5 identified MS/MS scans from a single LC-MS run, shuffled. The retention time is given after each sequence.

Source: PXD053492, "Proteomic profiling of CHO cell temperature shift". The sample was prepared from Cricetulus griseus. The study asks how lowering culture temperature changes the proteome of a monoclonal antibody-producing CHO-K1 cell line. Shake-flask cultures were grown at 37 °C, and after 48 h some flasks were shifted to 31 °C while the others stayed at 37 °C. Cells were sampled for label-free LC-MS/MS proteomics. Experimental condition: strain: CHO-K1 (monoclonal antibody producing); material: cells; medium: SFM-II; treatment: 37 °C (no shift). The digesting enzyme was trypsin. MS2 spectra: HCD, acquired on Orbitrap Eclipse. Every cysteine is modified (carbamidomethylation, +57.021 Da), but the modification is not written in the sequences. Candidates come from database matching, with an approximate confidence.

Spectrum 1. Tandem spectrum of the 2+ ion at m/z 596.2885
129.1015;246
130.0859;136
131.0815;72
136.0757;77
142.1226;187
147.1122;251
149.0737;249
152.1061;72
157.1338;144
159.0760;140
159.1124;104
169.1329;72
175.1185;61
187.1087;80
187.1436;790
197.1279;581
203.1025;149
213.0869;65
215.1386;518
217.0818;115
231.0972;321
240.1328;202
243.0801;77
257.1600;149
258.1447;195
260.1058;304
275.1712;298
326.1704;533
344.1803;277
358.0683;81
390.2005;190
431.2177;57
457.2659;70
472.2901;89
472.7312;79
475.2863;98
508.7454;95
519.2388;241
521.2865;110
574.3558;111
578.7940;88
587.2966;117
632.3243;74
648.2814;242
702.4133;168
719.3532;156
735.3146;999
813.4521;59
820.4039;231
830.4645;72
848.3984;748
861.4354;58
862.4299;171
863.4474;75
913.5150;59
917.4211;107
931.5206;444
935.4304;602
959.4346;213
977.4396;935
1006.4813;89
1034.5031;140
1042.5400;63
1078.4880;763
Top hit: ITELSEEDQK (99%)
Peak labels:
mz,ion
147.1122,y1
275.1712,y2
390.2005,y3
519.2388,y4
648.2814,y5
735.3146,y6
848.3984,y7
977.4396,y8
1078.4880,y9
215.1386,b2
344.1803,b3
457.2659,b4
129.1015,y1-H2O
130.0859,y1-NH3
257.1600,y2-H2O
258.1447,y2-NH3
959.4346,y8-H2O
197.1279,b2-H2O
326.1704,b3-H2O
187.1436,a2
203.1025,TE-CO internal
213.0869,TE-H2O internal
217.0818,SE internal
231.0972,TE internal
Retention time: 34.9 min

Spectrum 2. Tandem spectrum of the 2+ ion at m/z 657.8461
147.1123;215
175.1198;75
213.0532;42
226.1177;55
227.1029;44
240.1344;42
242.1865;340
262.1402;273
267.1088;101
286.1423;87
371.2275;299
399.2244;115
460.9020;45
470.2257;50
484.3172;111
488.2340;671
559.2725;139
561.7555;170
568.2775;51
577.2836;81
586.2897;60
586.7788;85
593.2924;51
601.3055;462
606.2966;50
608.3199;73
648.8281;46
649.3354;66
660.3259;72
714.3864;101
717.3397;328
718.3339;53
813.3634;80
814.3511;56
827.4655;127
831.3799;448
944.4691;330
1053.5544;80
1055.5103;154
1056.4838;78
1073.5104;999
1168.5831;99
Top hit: LKELNGTAPEDK (99%)
Peak labels:
mz,ion
147.1123,y1
262.1402,y2
488.2340,y4
559.2725,y5
660.3259,y6
717.3397,y7
831.3799,y8
944.4691,y9
1073.5104,y10
601.3055,y11^2+
242.1865,b2
371.2275,b3
484.3172,b4
827.4655,b8
1053.5544,b10
1168.5831,b11
470.2257,y4-H2O
813.3634,y8-H2O
814.3511,y8-NH3
1055.5103,y10-H2O
1056.4838,y10-NH3
649.3354,p-NH3^2+
227.1029,PE internal
Retention time: 28.7 min

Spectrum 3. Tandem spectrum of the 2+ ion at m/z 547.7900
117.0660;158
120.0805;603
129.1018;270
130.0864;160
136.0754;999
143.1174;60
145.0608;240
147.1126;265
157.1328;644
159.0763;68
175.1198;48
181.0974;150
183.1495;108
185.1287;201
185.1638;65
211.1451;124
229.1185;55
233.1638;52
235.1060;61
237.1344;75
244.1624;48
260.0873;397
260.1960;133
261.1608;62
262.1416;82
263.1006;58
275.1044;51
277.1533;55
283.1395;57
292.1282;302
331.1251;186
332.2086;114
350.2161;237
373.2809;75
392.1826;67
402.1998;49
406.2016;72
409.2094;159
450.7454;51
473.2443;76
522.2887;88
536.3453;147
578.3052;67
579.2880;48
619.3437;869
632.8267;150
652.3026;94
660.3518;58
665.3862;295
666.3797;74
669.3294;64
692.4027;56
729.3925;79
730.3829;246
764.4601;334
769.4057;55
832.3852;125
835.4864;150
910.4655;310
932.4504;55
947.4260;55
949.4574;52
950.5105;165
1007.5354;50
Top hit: SGDAVEYLLK (99%)
Peak labels:
mz,ion
147.1126,y1
260.1960,y2
373.2809,y3
536.3453,y4
665.3862,y5
764.4601,y6
835.4864,y7
950.5105,y8
1007.5354,y9
145.0608,b2
260.0873,b3
331.1251,b4
129.1018,y1-H2O
130.0864,y1-NH3
117.0660,a2
392.1826,VEY internal
136.0754,immonium Y
Retention time: 77.2 min

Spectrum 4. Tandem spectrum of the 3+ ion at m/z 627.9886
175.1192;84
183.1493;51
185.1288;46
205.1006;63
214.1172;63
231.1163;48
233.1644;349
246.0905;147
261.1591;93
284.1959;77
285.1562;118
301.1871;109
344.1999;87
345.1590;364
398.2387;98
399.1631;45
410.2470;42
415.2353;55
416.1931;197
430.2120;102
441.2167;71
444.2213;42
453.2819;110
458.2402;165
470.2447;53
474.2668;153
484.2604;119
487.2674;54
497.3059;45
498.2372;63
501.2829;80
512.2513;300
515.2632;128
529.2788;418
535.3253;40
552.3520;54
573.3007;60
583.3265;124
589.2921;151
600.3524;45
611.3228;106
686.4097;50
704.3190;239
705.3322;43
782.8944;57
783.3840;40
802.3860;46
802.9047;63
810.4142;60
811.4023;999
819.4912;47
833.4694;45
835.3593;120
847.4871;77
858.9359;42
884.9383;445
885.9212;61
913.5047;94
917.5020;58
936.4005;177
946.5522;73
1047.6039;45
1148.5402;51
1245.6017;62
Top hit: LFGYRPLVTMDDAVER (99%)
Peak labels:
mz,ion
175.1192,y1
474.2668,y4
589.2921,y5
704.3190,y6
835.3593,y7
936.4005,y8
1148.5402,y10
1245.6017,y11
782.8944,y13^2+
811.4023,y14^2+
884.9383,y15^2+
261.1591,b2
847.4871,b7
946.5522,b8
1047.6039,b9
802.3860,y14-H2O^2+
802.9047,y14-NH3^2+
415.2353,b7-H2O^2+
233.1644,a2
819.4912,a7
Retention time: 89.9 min

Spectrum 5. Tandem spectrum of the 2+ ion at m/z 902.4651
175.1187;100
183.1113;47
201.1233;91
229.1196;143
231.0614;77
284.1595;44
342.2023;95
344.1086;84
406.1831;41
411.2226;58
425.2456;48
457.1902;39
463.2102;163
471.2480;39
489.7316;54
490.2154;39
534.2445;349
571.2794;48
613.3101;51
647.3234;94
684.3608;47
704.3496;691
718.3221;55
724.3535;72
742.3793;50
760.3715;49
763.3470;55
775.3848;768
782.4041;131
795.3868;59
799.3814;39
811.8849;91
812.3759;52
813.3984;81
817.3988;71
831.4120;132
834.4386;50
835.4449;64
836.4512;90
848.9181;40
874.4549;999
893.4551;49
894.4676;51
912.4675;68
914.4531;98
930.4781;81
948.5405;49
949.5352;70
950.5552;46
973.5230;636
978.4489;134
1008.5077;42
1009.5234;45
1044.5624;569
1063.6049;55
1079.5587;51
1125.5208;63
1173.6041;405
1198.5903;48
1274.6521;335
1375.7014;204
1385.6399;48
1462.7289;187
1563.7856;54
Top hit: LDLSTTEAVVAGIAGACR (99%)
Peak labels:
mz,ion
175.1187,y1
406.1831,y3
463.2102,y4
534.2445,y5
647.3234,y6
704.3496,y7
775.3848,y8
874.4549,y9
973.5230,y10
1044.5624,y11
1173.6041,y12
1274.6521,y13
1375.7014,y14
1462.7289,y15
229.1196,b2
342.2023,b3
760.3715,b7
831.4120,b8
930.4781,b9
411.2226,b4-H2O
813.3984,b8-H2O
912.4675,b9-H2O
201.1233,a2
893.4551,p-H2O^2+
Retention time: 117.5 min